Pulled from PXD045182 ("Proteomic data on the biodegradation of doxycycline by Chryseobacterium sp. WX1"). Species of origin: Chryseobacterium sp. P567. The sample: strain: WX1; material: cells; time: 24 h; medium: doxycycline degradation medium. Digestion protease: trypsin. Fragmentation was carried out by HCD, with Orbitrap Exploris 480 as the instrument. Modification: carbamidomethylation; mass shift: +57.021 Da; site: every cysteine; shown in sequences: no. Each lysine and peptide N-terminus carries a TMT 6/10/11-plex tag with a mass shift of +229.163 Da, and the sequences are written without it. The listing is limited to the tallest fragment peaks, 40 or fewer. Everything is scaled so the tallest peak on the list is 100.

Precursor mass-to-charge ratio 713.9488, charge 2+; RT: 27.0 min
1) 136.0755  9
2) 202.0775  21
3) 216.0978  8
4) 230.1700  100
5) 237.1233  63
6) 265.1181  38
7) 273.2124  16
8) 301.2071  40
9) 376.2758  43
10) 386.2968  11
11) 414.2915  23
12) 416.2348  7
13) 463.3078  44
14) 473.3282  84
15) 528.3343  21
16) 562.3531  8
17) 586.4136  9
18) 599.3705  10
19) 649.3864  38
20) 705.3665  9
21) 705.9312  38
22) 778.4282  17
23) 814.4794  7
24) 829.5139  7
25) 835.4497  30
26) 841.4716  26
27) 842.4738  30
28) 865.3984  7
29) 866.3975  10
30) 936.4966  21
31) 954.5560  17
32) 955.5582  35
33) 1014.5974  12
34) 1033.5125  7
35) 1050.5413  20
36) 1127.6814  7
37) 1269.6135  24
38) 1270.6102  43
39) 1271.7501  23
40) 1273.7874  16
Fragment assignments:
y1 376.2758
y2 473.3282
y3 586.4136
b1 301.2071
b2 414.2915
b3 528.3343
b4 599.3705
b6 841.4716
b7 954.5560
a1 273.2124
a2 386.2968
tag ion 230.1700
Proposed peptides:
- AINANQLPK, 90%
Modified residues: only the fixed ones | Molecular formula: C58[13C]8H113N15[15N]2O17 | Theoretical neutral mass: 1425.8709 Da | Backbone bonds with an ion: 7 of 8 | Source protein: Putative beta-lactamase-inhibitor-like PepSY-like domain-containing protein (AOB46_09385, A0A0N0IWF4) | Position in protein: 28-36 | Neutral mass: 1425.883 Da | Residues the ladder does not order: N5-Q6